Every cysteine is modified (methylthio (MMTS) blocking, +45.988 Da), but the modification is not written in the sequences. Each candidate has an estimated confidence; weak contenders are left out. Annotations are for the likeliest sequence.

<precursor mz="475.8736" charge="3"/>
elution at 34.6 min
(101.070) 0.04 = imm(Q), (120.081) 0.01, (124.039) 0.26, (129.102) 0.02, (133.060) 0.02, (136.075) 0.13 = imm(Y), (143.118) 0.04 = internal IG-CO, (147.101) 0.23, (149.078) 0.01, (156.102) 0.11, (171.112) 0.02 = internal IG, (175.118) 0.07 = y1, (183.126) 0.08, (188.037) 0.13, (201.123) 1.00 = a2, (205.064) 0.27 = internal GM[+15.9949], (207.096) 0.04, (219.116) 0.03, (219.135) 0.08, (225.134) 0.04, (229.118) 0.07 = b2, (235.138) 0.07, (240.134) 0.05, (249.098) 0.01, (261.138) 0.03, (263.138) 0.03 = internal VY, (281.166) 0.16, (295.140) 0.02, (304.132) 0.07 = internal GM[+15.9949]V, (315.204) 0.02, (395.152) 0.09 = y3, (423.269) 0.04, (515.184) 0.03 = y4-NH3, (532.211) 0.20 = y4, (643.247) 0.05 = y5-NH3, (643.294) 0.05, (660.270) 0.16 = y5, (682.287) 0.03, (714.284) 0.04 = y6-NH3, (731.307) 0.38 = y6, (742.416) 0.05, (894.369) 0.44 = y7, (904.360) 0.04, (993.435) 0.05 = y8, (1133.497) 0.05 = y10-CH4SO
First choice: DIGM[+15.9949]VYAQHCAR
Match confidence: near certain
Next best: -
Chemical formula: C58H92N18O18S3
Error: -0.7 ppm
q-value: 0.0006
From protein: Vitellogenin (EOD39_12989, A0A662YPP2)
Position in protein: 191-202
Measured neutral mass: 1424.599 Da

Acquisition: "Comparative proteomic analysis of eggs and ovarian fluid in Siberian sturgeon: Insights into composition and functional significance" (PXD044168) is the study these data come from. The biological material was derived from Acipenser baerii. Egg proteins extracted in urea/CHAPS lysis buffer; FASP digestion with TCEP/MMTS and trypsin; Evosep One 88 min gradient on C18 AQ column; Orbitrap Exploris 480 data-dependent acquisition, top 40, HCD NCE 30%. Digest: trypsin. Source instrument: Orbitrap Exploris 480.